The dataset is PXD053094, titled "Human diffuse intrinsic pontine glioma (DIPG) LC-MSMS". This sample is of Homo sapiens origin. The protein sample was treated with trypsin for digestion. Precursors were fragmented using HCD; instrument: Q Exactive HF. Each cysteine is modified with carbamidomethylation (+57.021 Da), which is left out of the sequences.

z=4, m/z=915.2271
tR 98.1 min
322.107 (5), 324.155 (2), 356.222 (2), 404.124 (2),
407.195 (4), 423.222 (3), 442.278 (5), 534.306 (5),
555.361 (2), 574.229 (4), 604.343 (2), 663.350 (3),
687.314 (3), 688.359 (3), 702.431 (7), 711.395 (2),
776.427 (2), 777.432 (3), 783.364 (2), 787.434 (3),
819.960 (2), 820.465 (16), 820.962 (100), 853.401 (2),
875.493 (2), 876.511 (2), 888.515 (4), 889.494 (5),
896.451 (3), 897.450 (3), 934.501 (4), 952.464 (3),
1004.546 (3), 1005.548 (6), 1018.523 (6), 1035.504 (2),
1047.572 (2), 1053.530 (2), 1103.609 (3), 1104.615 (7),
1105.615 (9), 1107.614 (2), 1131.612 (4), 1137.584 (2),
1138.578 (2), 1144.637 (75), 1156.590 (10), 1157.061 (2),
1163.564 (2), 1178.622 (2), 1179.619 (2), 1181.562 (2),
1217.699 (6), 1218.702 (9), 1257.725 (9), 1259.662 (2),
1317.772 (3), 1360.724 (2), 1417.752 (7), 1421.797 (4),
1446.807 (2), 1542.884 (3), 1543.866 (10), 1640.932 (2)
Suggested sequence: ELIVVFGGGNEGIVDELHVYNTATNQWFIPAVR
Probability correct: 60%
Other candidates: something else - 40%
Neutral mass: 3656.879 Da
Peak annotations:
322.107 (5) [none], 324.155 (2) [none], 356.222 (2) [b3], 404.124 (2) [none],
407.195 (4) [none], 423.222 (3) [none], 442.278 (5) [y4], 534.306 (5) [none],
555.361 (2) [y5], 574.229 (4) [none], 604.343 (2) [none], 663.350 (3) [none],
687.314 (3) [none], 688.359 (3) [none], 702.431 (7) [y6], 711.395 (2) [none],
776.427 (2) [none], 777.432 (3) [none], 783.364 (2) [none], 787.434 (3) [none],
819.960 (2) [none], 820.465 (16) [none], 820.962 (100) [none], 853.401 (2) [none],
875.493 (2) [none], 876.511 (2) [none], 888.515 (4) [y7], 889.494 (5) [none],
896.451 (3) [none], 897.450 (3) [none], 934.501 (4) [none], 952.464 (3) [none],
1004.546 (3) [none], 1005.548 (6) [none], 1018.523 (6) [none], 1035.504 (2) [y28+++],
1047.572 (2) [none], 1053.530 (2) [none], 1103.609 (3) [none], 1104.615 (7) [none],
1105.615 (9) [none], 1107.614 (2) [none], 1131.612 (4) [none], 1137.584 (2) [y19++],
1138.578 (2) [none], 1144.637 (75) [none], 1156.590 (10) [none], 1157.061 (2) [none],
1163.564 (2) [none], 1178.622 (2) [none], 1179.619 (2) [none], 1181.562 (2) [none],
1217.699 (6) [none], 1218.702 (9) [none], 1257.725 (9) [none], 1259.662 (2) [none],
1317.772 (3) [none], 1360.724 (2) [none], 1417.752 (7) [none], 1421.797 (4) [none],
1446.807 (2) [none], 1542.884 (3) [none], 1543.866 (10) [none], 1640.932 (2) [none]